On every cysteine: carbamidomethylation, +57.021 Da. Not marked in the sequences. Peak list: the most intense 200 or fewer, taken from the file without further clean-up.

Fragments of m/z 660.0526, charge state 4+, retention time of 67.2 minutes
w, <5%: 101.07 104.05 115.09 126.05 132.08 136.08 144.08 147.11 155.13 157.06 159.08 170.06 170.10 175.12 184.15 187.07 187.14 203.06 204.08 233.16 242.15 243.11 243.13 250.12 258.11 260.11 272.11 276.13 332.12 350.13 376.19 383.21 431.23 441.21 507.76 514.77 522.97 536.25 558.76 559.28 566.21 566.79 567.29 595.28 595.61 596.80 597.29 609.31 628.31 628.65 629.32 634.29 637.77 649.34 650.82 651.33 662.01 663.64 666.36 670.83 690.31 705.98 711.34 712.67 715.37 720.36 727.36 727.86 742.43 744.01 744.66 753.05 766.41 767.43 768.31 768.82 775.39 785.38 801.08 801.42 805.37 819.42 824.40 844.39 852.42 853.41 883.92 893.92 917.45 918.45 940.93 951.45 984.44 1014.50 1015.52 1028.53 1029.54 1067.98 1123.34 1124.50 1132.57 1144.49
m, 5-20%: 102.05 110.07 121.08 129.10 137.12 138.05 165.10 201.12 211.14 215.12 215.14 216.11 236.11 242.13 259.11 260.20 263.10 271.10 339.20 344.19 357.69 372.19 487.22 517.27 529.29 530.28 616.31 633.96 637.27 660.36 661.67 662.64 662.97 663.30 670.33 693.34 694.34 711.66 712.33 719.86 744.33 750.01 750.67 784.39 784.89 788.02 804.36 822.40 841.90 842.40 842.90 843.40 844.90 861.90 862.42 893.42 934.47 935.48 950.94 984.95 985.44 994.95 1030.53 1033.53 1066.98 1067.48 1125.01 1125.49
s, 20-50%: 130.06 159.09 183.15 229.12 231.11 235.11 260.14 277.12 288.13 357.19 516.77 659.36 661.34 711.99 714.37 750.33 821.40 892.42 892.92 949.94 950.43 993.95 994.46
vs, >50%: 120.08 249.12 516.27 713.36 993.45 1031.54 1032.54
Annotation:
m/z 175.12: y1 +R
m/z 431.23: y4 +AAN
m/z 616.31: y6 +GQ
m/z 713.36: y7 +P
m/z 357.19: y7^2
m/z 596.80: y11^2
m/z 670.33: y12^2 +F
m/z 719.86: y13^2 +V
m/z 784.39: y14^2 +E
m/z 841.90: y15^2 +D
m/z 892.42: y16^2 +T
m/z 595.28: y16^3
m/z 949.94: y17^2 +D
m/z 993.45: y18^2 +S
m/z 662.64: y18^3
m/z 1066.98: y19^2 +F
m/z 711.66: y19^3
m/z 1124.50: y20^2 +D
m/z 750.01: y20^3
m/z 277.12: b2 +EF
m/z 824.40: y8-H2O
m/z 711.34: y13-NH3^2
m/z 775.39: y14-H2O^2
m/z 940.93: y17-H2O^2
m/z 984.44: y18-H2O^2
m/z 984.95: y18-NH3^2
m/z 259.11: b2-H2O
m/z 372.19: b3-H2O
m/z 487.22: b4-H2O
m/z 102.05: a1
m/z 249.12: a2
m/z 332.12: internal DFS-H2O
m/z 350.13: internal DFS
m/z 376.19: internal FID
m/z 101.07: imm(Q)
m/z 110.07: imm(H)
m/z 120.08: imm(F)
m/z 121.08: imm(F)+i
m/z 250.12: a2+i
m/z 260.11: b2-H2O+i
m/z 357.69: y7^2+i
m/z 595.61: y16^3+i
m/z 662.97: y18^3+i
m/z 663.30: y18^3+2i
m/z 663.64: y18^3+3i
m/z 670.83: y12^2+i
m/z 711.99: y19^3+i
m/z 712.33: y19^3+2i
m/z 720.36: y13^2+i
m/z 750.33: y20^3+i
m/z 750.67: y20^3+2i
m/z 784.89: y14^2+i
m/z 842.40: y15^2+i
m/z 842.90: y15^2+2i
m/z 843.40: y15^2+3i
m/z 892.92: y16^2+i
m/z 893.42: y16^2+2i
m/z 893.92: y16^2+3i
m/z 950.43: y17^2+i
m/z 950.94: y17^2+2i
m/z 993.95: y18^2+i
m/z 994.46: y18^2+2i
m/z 994.95: y18^2+3i
m/z 1067.48: y19^2+i
m/z 1067.98: y19^2+2i
What it could be:
#1 EFIDFSDTDEVFRGHEPGQAANR 99%
Modifications: none
Error: -3.0 ppm
Matched intensity: 43%
Bond coverage: 15 of 22
Organism: Homo sapiens
Precursor neutral mass: 2636.181 Da

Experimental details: organism=Homo sapiens. Experimental condition: extract: whole proteome; method: triplex SILAC (light/medium/heavy), basic reversed-phase fractionation, Q Exactive; silac mix: light lenalidomide 1 uM, medium lenalidomide 10 uM, heavy DMSO; fraction: 23. Proteolytic enzyme: trypsin. The method of fragmentation was HCD.